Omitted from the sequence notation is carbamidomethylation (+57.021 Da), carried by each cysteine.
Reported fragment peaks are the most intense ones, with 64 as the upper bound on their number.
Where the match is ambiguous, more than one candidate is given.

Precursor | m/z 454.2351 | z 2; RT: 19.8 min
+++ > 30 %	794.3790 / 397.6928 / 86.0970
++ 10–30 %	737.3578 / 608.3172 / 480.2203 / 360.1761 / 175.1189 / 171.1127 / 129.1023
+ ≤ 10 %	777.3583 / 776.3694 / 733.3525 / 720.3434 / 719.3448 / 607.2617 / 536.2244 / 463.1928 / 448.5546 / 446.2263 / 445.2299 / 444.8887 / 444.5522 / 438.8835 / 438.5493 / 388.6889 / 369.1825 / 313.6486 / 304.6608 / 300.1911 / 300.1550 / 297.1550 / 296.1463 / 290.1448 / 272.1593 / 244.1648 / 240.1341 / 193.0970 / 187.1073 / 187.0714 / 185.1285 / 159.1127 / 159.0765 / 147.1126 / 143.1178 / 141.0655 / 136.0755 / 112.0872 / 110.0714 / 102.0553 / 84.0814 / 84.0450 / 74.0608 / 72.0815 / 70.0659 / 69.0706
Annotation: {"L/I immonium": 86.0970, "y6++": 397.6928, "y6": 794.3790, "y1": 175.1189, "y3": 480.2203, "y4": 608.3172, "b2": 171.1127, "y5": 737.3578, "y5-H2O++": 360.1761, "y4++": 304.6608, "E immonium": 102.0553, "precursor-H2O++": 445.2299, "K-NH3 immonium": 84.0814, "internal-GE-CO": 159.0765, "a2": 143.1178, "internal-GE": 187.0714, "y2": 290.1448, "y3-NH3": 463.1928, "y5++": 369.1825, "b3": 300.1550, "b6": 733.3525, "R-NH3 immonium": 112.0872, "y6-NH3": 777.3583, "y6-H2O++": 388.6889, "E-H2O immonium": 84.0450, "y4-NH3++": 296.1463, "y6-H2O": 776.3694, "a3": 272.1593, "y5-H2O": 719.3448}
Best hit: IGEKW(kyn)DR (strong, 90%)
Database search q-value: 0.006 | Protein: Fibronectin (FN1, P02751) | Taxon: Homo sapiens | Observed mass: 906.456 Da | Order not fixed by the main ion series: none

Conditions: The specimen is from Homo sapiens. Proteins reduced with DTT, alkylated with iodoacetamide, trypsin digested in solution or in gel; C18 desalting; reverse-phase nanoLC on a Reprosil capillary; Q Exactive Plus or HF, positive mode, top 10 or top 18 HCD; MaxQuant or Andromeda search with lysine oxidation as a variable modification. Peptides were produced with trypsin as the protease. Method used for fragmentation: HCD.